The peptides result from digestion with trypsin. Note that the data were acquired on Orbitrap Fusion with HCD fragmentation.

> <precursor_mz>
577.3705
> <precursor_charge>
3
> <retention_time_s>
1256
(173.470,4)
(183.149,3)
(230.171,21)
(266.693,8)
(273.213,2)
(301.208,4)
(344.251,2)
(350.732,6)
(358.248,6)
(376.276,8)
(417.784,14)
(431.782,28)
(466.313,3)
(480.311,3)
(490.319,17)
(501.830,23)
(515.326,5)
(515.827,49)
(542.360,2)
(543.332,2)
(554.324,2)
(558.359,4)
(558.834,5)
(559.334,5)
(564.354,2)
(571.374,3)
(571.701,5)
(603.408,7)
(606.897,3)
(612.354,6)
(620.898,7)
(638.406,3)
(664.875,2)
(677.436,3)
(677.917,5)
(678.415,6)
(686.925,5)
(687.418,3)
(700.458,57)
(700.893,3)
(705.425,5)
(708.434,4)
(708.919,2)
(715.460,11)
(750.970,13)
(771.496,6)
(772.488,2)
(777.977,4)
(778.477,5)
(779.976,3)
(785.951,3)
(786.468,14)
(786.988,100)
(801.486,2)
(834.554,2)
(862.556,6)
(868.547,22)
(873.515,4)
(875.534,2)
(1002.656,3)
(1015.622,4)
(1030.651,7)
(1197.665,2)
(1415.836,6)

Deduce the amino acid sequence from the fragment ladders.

From precursor m/z 577.3705 and charge 3+, the neutral mass comes to 1729.090 Da.

y series, read from the C-terminus, beginning at water plus a proton (19.018):
y1 376.276: +357.258 = K(+229.16)
y2 490.319: +114.043 = N
y3 603.408: +113.089 = L/I
y4 700.458: +97.050 = P
y5 771.496: +71.038 = A
y6 868.547: +97.051 = P
y7 1015.622: +147.075 = F
Gap from the last y ion to MH+: 714.47 = a mass that would fit K(+229.16) + Q, after taking off the terminal +229.16

b series, read from the N-terminus, starting from a proton (1.007):
b1 301.208: +300.201 = A with the terminal +229.16
b ion 862.556: +561.348 = a gap, not read here
b ion 1030.651: +168.095 = a mass that would fit A + P

Between the cleavages of b 301.208 and y 1015.622, by the precursor mass: 414.27 = a mass that would fit G + K(+229.16)

So far the sequence reads (+229.16)-A[414.27]FPAPLNK(+229.16), with masses in place of the unread parts. L is written for L/I.

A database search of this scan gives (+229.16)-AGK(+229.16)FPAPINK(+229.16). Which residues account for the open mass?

The gap of 414.27 is GK(+229.16), calculated 414.279.
Whole peptide: calculated 1729.086 Da, measured 1729.090.

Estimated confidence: 99%
Matched peaks:
mz,ion
376.276,y1
490.319,y2
603.408,y3
700.458,y4
350.732,y4²⁺
771.496,y5
868.547,y6
1015.622,y7
715.460,y9²⁺
301.208,b1
358.248,b3²⁺
862.556,b4
431.782,b4²⁺
480.311,b5²⁺
1030.651,b6
515.827,b6²⁺
564.354,b7²⁺
620.898,b8²⁺
677.917,b9²⁺
273.213,a1
1002.656,a6
571.374,parent-H2O³⁺
571.701,parent-NH3³⁺
230.171,tag ion
678.415,b9²⁺ 13C